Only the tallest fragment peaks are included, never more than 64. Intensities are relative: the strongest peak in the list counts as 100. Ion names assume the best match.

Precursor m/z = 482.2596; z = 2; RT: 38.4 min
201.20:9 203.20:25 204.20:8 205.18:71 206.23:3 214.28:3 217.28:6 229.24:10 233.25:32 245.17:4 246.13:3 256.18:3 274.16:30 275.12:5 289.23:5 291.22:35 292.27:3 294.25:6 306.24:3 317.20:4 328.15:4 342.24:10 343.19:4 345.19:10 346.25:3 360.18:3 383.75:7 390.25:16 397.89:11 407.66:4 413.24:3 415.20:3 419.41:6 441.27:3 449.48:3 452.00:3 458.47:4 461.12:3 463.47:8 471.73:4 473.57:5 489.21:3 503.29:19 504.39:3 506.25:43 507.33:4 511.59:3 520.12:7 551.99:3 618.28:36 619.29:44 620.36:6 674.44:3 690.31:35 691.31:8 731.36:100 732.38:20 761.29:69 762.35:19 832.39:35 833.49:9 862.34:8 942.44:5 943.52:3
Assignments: y2 +MR (306.24), y4 +SL (506.25), y5 +I (619.29), y6 +A (690.31), y7 +A (761.29), y8 +A (832.39), b2 +MA (203.20), b3 +A (274.16), b4 +A (345.19), y4-NH3 (489.21), b3-H2O (256.18), y4 M+1 (507.33), y5 M+1 (620.36), y6 M+1 (691.31), y7 M+1 (762.35), y8 M+1 (833.49)
Peptide call: MAAAISLMR (prob. 99%)
PTMs: none | Monoisotopic mass: 962.5041 Da | Mass error: +0.5 ppm | Matched intensity: 40% | Bond coverage: 6 of 8 | Protein's organism: Bacillus subtilis | Measured neutral mass: 962.505 Da

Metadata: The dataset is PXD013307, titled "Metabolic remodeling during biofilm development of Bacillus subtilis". Origin (species): Bacillus subtilis subsp. subtilis NCIB 3610 = ATCC 6051 = DSM 10. Sample details: strain: NCIB 3610; material: pellicle biofilm cells; time: 28 h. Proteins were proteolysed with trypsin. Precursor fragmentation: HCD. MS2 resolution: low (0.5 m/z tolerance).